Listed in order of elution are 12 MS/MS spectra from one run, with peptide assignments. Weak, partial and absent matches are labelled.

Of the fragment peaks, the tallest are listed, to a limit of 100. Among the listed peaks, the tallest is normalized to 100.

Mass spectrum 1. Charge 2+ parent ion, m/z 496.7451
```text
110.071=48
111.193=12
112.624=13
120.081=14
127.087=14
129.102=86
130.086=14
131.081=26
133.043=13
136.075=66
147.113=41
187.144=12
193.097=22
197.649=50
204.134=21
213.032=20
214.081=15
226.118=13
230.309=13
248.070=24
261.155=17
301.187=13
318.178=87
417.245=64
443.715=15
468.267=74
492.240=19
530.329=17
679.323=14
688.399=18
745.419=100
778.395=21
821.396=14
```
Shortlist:
- SC[Carbamidomethyl]GSAIVGGGK | 99%
Modifications: carbamidomethylation on C2
Monoisotopic mass: 991.4757 Da
Precursor error: -0.0 ppm
Matched intensity: 51%
Backbone bonds with an ion: 9 of 10
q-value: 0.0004
Fragment annotation:
y1-H2O 129.102
y1-NH3 130.086
imm(C(cam)) 133.043
y1 147.113
y2 204.134
b2 248.070
y3 261.155
y7^2 301.187
y4 318.178
y5 417.245
y6 530.329
y8 688.399
y9 745.419

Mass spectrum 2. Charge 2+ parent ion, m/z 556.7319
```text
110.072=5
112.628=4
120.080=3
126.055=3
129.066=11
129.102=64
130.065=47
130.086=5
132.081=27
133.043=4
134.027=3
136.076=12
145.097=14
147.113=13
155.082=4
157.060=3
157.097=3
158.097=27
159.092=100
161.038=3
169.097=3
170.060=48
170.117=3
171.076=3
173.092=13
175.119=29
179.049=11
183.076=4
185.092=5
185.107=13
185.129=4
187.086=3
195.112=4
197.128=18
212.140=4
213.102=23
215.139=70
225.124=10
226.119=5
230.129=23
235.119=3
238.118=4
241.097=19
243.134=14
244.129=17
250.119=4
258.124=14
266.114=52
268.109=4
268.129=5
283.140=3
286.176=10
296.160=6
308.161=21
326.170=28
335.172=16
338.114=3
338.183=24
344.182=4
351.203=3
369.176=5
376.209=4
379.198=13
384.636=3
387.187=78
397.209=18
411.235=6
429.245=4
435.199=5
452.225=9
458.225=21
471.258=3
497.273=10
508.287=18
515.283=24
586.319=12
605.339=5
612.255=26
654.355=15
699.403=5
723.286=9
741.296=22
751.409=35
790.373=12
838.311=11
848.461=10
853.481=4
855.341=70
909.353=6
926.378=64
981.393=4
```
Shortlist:
- WANQ[Deamidated]C[Carbamidomethyl]NYR | 98%
Modifications: deamidation on Q4 and carbamidomethylation on C5
Monoisotopic mass: 1111.4505 Da
Precursor error: -1.2 ppm
Matched intensity: 29%
Backbone bonds with an ion: 7 of 7
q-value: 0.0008
Fragment annotation:
imm(C(cam)) 133.043
imm(Y) 136.076
imm(W) 159.092
y1 175.119
a2 230.129
b2 258.124
y2 338.183
y3-NH3 435.199
y3 452.225
y4 612.255
y5 741.296
y6-NH3 838.311
y6 855.341
y7-NH3 909.353
y7 926.378

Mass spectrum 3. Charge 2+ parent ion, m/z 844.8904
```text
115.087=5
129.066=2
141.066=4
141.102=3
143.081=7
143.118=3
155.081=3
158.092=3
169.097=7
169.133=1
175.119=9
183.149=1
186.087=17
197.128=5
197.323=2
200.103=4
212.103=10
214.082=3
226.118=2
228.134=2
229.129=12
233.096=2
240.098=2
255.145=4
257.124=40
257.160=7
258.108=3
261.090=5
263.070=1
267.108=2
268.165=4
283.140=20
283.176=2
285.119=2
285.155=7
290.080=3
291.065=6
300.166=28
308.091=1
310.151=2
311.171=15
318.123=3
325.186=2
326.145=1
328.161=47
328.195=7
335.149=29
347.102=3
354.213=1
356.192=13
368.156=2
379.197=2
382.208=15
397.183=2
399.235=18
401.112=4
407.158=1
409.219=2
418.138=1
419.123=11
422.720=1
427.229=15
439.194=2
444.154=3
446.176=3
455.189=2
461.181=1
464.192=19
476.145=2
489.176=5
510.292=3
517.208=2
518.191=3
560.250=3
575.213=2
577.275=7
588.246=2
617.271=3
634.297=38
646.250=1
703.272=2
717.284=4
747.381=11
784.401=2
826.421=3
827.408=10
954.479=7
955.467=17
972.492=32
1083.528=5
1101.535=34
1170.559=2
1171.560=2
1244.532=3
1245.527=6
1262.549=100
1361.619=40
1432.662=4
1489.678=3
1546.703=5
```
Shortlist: none found

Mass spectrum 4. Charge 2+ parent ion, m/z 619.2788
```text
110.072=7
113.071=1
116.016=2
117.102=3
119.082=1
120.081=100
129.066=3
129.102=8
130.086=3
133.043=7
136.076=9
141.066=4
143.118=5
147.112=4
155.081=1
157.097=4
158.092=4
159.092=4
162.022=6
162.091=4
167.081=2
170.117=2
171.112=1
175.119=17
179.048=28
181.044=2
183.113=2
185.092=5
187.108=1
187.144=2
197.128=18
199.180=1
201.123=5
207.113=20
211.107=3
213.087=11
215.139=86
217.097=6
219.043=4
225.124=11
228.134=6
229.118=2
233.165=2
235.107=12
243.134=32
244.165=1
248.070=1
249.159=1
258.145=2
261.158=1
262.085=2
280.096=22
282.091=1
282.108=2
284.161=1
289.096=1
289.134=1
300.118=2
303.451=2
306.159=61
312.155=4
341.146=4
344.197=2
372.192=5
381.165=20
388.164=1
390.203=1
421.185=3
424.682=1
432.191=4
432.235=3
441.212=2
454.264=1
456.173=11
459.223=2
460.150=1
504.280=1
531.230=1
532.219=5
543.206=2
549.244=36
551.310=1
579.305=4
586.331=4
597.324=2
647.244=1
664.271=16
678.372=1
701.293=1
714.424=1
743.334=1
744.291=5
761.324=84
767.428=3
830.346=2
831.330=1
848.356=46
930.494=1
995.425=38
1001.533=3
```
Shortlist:
- ELFSPDQDMR | 99%
Modifications: none
Monoisotopic mass: 1236.5445 Da
Precursor error: -1.2 ppm
Matched intensity: 75%
Backbone bonds with an ion: 8 of 9
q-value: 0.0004
Fragment annotation:
imm(F) 120.081
int. SP-CO 157.097
y1-NH3 158.092
int. SP-H2O 167.081
y1 175.119
int. SP 185.092
int. FS-CO 207.113
int. PD 213.087
a2 215.139
int. FS-H2O 217.097
b2-H2O 225.124
int. LF-CO 233.165
int. FS 235.107
b2 243.134
int. LF 261.158
int. SPD-H2O 282.108
y2-NH3 289.134
int. SPD 300.118
y2 306.159
int. PDQ 341.146
b3-H2O 372.192
y6^2 381.165
b3 390.203
y3 421.185
y7^2 424.682
int. PDQD 456.173
b4-H2O 459.223
y4-H2O 531.230
y4-NH3 532.219
y4 549.244
y5-NH3 647.244
y5 664.271
y6-NH3 744.291
y6 761.324
y7-H2O 830.346
y7-NH3 831.330
y7 848.356
y8 995.425

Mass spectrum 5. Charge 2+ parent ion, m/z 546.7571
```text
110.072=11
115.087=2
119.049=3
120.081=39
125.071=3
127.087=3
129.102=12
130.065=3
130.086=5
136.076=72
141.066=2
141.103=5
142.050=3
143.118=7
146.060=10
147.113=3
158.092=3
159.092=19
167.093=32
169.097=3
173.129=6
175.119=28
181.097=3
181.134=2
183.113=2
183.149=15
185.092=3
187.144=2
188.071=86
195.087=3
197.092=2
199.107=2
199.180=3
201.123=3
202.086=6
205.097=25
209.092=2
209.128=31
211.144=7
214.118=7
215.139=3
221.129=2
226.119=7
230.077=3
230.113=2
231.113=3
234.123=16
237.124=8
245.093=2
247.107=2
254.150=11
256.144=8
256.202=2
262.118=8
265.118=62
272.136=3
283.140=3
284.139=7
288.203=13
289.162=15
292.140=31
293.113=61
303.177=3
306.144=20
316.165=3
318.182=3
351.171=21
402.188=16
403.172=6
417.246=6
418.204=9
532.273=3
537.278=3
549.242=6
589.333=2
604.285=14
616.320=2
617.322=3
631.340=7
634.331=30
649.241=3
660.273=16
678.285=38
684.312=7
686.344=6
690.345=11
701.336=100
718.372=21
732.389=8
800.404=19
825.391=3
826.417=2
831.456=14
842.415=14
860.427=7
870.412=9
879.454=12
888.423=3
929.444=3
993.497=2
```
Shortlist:
- YEVPWENR | 99%
Modifications: none
Monoisotopic mass: 1091.5036 Da
Precursor error: -3.6 ppm
Matched intensity: 36%
Backbone bonds with an ion: 7 of 7
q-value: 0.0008
Fragment annotation:
imm(Y) 136.076
y1-NH3 158.092
imm(W) 159.092
y1 175.119
a2 265.118
y2-NH3 272.136
y2 289.162
b2 293.113
y5^2 351.171
y3 418.204
y4 604.285
y5-NH3 684.312
y5 701.336
y6 800.404
y7 929.444

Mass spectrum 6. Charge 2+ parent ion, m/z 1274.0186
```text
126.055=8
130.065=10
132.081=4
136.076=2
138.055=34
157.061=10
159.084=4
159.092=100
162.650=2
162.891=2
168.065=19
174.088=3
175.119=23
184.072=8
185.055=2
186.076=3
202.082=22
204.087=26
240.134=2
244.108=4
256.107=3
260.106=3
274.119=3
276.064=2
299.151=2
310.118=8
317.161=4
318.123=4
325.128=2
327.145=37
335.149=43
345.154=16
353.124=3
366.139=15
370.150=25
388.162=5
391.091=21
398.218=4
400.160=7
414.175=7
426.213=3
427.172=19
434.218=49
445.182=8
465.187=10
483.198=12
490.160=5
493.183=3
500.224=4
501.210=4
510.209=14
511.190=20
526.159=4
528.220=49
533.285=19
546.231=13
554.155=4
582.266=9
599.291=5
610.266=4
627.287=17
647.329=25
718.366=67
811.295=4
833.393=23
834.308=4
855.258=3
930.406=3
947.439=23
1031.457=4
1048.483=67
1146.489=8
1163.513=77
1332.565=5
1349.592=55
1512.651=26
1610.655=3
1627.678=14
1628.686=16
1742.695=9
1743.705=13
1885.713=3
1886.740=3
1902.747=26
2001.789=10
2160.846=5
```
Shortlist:
- [Carbamidomethyl]-GSWGTVC[Carbamidomethyl]DDYWDTNDANVVC[Carbamidomethyl]R | 70%
Fragment annotation:
imm(Y) 136.076
imm(W) 159.092
a2 174.088
y1 175.119
b2-H2O 184.072
b2 202.082
int. WG 244.108
int. SW-H2O 256.107
int. VC[Carbamidomethyl] 260.106
int. SW 274.119
int. C[Carbamidomethyl]D 276.064
y2-NH3 318.123
int. WGT-H2O 327.145
y2 335.149
int. WGT 345.154
b3-H2O 370.150
b3 388.162
int. C[Carbamidomethyl]DD 391.091
b4-H2O 427.172
y3 434.218
b4 445.182
int. VC[Carbamidomethyl]DD 490.160
b5-H2O 528.220
y4 533.285
b5 546.231
int. C[Carbamidomethyl]DDY 554.155
b6-H2O 627.287
y5 647.329
y6 718.366
y7 833.393
y8-NH3 930.406
y8 947.439
y9-NH3 1031.457
y9 1048.483
y10-NH3 1146.489
y10 1163.513
y11-NH3 1332.565
y11 1349.592
y12 1512.651
y13-NH3 1610.655
y13 1627.678
y13+i 1628.686
y14 1742.695
y14+i 1743.705
y15-NH3 1885.713
y15 1902.747
y16 2001.789

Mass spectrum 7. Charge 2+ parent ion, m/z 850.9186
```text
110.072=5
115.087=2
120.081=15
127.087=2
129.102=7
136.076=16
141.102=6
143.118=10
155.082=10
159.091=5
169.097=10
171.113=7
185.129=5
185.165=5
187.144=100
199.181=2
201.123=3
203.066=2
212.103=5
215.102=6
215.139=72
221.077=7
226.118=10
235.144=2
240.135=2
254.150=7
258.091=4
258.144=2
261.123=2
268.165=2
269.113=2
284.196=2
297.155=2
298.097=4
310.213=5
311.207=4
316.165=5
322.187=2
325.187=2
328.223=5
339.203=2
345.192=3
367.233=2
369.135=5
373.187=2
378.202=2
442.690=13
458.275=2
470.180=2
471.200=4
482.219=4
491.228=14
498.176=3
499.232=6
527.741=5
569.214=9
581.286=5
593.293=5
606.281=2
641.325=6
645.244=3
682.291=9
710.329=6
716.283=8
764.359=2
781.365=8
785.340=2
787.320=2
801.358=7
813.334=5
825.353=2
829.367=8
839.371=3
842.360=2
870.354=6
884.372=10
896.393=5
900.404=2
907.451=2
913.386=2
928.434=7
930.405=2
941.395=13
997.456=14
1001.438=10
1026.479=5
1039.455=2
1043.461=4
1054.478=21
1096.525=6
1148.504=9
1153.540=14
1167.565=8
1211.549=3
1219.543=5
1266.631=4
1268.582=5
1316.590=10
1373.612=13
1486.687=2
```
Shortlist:
- TLLGPAFAEC[Carbamidomethyl]HALVDS | 99%
Modifications: carbamidomethylation on C10
Monoisotopic mass: 1699.8240 Da
Precursor error: -0.8 ppm
Matched intensity: 44%
Backbone bonds with an ion: 10 of 15
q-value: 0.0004
Fragment annotation:
imm(H) 110.072
imm(F) 120.081
a2 187.144
y2-H2O 203.066
b2 215.139
y2 221.077
int. GPA 226.118
int. LGP 268.165
int. LLG 284.196
b3-H2O 310.213
int. PAF 316.165
int. HAL 322.187
b3 328.223
int. LGPA 339.203
b4-H2O 367.233
int. C[Carbamidomethyl]HA 369.135
int. GPAF 373.187
int. C[Carbamidomethyl]HAL 482.219
int. AEC[Carbamidomethyl]H 498.176
y6 641.325
y7 801.358
y8 930.405
y9 1001.438
y10 1148.504
y11 1219.543
y12 1316.590
y13 1373.612
y14 1486.687

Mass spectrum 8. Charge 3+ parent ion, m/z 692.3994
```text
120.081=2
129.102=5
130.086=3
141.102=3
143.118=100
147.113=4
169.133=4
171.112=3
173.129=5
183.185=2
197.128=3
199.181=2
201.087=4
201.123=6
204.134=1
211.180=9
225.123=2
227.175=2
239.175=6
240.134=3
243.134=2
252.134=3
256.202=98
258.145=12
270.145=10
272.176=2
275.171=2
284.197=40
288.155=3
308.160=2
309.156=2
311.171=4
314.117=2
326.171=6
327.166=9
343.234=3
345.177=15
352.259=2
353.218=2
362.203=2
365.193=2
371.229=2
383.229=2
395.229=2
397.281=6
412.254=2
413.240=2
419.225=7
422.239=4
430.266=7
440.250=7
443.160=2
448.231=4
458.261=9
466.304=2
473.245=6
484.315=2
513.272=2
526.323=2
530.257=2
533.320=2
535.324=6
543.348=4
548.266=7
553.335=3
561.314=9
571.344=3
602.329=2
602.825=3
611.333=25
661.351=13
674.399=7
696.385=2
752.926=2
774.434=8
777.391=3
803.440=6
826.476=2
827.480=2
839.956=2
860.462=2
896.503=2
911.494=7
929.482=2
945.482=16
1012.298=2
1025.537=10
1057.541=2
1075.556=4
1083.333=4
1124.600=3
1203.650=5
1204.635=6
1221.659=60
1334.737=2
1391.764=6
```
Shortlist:
- [Carbamidomethyl]-LLLSSLGIPVNHLIEGSQK | 90%
Modifications: carbamidomethylation on the N-terminus
Monoisotopic mass: 2074.1786 Da
Precursor error: -1.1 ppm
Matched intensity: 78%
Backbone bonds with an ion: 18 of 18
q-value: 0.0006
Fragment annotation:
y1-H2O 129.102
y1-NH3 130.086
a1 143.118
y1 147.113
int. PV-CO 169.133
b1 171.112
int. LS-CO 173.129
int. PV 197.128
int. LL-CO 199.181
int. LS 201.123
int. IE-H2O 225.123
int. LL 227.175
int. IE 243.134
a2 256.202
y2-NH3 258.145
int. LSS-H2O 270.145
y2 275.171
b2 284.197
int. LSS 288.155
int. PVN 311.171
y3-NH3 345.177
y3 362.203
int. NHL 365.193
int. SLGI 371.229
b3 397.281
int. LIEG 413.240
y4 419.225
int. PVNH 448.231
b4-H2O 466.304
b4 484.315
y9^2 513.272
y5-H2O 530.257
a5 543.348
y5 548.266
b5-H2O 553.335
int. PVNHL 561.314
b5 571.344
y11-H2O^2 602.329
y11-NH3^2 602.825
y11^2 611.333
y6 661.351
int. PVNHLI 674.399
y13^2 696.385
y14^2 752.926
y7 774.434
y16^2 839.956
y17^2 896.503
y8 911.494
y9 1025.537
y10 1124.600
y11-H2O 1203.650
y11-NH3 1204.635
y11 1221.659
y12 1334.737
y13 1391.764

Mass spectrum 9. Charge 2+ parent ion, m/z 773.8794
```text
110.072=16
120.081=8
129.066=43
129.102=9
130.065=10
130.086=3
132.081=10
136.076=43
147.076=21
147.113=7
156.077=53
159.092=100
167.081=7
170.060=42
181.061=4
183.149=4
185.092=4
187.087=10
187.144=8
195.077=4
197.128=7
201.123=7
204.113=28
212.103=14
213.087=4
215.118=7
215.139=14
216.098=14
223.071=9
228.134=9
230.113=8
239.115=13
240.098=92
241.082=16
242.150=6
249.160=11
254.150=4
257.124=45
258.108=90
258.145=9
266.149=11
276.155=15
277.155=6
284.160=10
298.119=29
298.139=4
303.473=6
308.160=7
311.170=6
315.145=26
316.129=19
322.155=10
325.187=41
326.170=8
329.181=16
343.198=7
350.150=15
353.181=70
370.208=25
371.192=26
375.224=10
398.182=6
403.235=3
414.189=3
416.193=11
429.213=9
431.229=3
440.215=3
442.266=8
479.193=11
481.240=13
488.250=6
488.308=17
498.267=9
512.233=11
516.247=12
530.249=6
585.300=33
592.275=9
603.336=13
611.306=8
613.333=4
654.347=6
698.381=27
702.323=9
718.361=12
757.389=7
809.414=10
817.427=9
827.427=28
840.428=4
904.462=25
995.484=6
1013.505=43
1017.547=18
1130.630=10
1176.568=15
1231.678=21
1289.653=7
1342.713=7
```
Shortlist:
- EQLYWELSQLTH | 99%
Modifications: none
Monoisotopic mass: 1545.7464 Da
Precursor error: -1.4 ppm
Matched intensity: 62%
Backbone bonds with an ion: 10 of 11
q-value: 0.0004
Fragment annotation:
imm(H) 110.072
imm(Y) 136.076
y1 156.077
imm(W) 159.092
int. LT-CO 187.144
int. LT-H2O 197.128
int. LS 201.123
int. LT 215.139
int. SQ 216.098
a2 230.113
y2-H2O 239.115
b2-H2O 240.098
b2-NH3 241.082
int. QL 242.150
int. LY-CO 249.160
y2 257.124
b2 258.108
int. LY 277.155
int. WE-H2O 298.119
int. LSQ-H2O 311.170
int. WE 316.129
int. YW-CO 322.155
int. LSQ 329.181
a3 343.198
int. YW 350.150
b3-H2O 353.181
y3 370.208
b3 371.192
int. WEL 429.213
int. LSQL 442.266
int. YWE 479.193
y4-NH3 481.240
y4 498.267
b4-H2O 516.247
y5 585.300
int. LYWE 592.275
y6 698.381
b5-H2O 702.323
y7-H2O 809.414
y7 827.427
y8 1013.505
y9 1176.568
y10 1289.653

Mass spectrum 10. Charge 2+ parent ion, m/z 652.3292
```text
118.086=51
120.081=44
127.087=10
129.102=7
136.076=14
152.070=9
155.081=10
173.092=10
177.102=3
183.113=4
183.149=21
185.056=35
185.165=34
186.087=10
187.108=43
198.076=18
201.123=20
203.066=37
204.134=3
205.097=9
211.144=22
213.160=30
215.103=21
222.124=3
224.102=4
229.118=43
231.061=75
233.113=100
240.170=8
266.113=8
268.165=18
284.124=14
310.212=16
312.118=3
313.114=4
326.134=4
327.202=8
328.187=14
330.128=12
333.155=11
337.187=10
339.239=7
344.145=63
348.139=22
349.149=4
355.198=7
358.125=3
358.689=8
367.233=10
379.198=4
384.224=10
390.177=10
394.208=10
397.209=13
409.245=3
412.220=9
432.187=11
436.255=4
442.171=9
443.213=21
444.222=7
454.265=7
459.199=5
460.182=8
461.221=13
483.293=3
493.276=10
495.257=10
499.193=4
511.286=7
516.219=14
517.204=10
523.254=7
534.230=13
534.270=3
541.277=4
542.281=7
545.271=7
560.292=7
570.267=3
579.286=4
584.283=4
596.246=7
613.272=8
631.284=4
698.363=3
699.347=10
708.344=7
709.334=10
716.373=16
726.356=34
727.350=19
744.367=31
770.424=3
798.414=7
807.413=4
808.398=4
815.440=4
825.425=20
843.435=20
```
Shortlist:
- FGQGSGPIVLDDV | 99%
Modifications: none
Monoisotopic mass: 1302.6456 Da
Precursor error: -1.3 ppm
Matched intensity: 46%
Backbone bonds with an ion: 10 of 12
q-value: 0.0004
Fragment annotation:
y1 118.086
imm(F) 120.081
a2 177.102
b2 205.097
y2-H2O 215.103
y2 233.113
int. GPI 268.165
int. PIV 310.212
int. VLD 328.187
y3-H2O 330.128
b3 333.155
int. LDD 344.145
y3 348.139
int. SGPI 355.198
int. GPIV 367.233
b4 390.177
y4-H2O 443.213
b5-H2O 459.199
b5-NH3 460.182
y4 461.221
b6-H2O 516.219
b6-NH3 517.204
b6 534.230
y5-H2O 542.281
y5 560.292
b7-H2O 613.272
b7 631.284
a8 716.373
b8-H2O 726.356
b8 744.367
y7 770.424
a9 815.440
b9-H2O 825.425
b9 843.435

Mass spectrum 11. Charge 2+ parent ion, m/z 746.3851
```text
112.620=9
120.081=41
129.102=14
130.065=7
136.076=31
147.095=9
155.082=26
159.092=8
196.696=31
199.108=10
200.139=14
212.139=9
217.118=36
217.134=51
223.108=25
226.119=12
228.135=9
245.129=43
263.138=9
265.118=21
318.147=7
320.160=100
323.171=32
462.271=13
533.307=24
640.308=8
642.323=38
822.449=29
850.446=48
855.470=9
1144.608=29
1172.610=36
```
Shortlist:
- GPYPPGPLAPPQPFG | 90%
Modifications: none
Monoisotopic mass: 1490.7558 Da
Precursor error: -0.1 ppm
Matched intensity: 74%
Backbone bonds with an ion: 5 of 14
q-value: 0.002
Fragment annotation:
imm(F) 120.081
imm(Y) 136.076
b2 155.082
int. PF-CO 217.134
y2 223.108
int. PQ 226.119
int. PF 245.129
b3 318.147
y3 320.160
int. PPQ 323.171
int. PPGPL 462.271
int. PPGPLA 533.307
y6 642.323
a9 822.449
b9 850.446
a12 1144.608
b12 1172.610

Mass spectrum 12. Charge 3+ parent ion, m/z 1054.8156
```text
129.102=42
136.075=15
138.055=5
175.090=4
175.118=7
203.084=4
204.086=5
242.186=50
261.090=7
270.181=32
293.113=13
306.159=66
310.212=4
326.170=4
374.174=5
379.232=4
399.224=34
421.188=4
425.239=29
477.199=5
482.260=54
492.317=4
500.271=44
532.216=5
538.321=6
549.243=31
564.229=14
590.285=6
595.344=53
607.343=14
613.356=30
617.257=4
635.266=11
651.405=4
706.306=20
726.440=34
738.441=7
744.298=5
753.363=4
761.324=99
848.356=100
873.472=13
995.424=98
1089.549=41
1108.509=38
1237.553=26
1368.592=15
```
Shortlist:
- [Carbamidomethyl]-VIETLLM[Oxidation]DTPSSYEAAMELFSPDQDMR | 75%
Fragment annotation:
a1 129.102
imm(Y) 136.075
int. AM-CO 175.090
y1 175.118
int. AM 203.084
a2 242.186
int. ME 261.090
b2 270.181
int. YE 293.113
y2 306.159
int. MEL 374.174
b3 399.224
y3 421.188
int. LM[Oxidation]DT 477.199
b4-H2O 482.260
b4 500.271
y4-NH3 532.216
y4 549.243
int. PSSYE 564.229
b5-H2O 595.344
b5 613.356
int. PSSYEA 635.266
b6 726.440
y6-NH3 744.298
y6 761.324
y7 848.356
b7 873.472
y8 995.424
b9 1089.549
y9 1108.509
y10 1237.553
y11 1368.592

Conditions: Source organism: Homo sapiens. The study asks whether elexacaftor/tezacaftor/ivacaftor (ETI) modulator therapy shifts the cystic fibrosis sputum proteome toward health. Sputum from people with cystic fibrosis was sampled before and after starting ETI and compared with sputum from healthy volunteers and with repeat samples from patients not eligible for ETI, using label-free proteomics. Recorded for this sample: material: sputum. Digestion of the proteins employed trypsin. Acquisition was done on Q Exactive HF.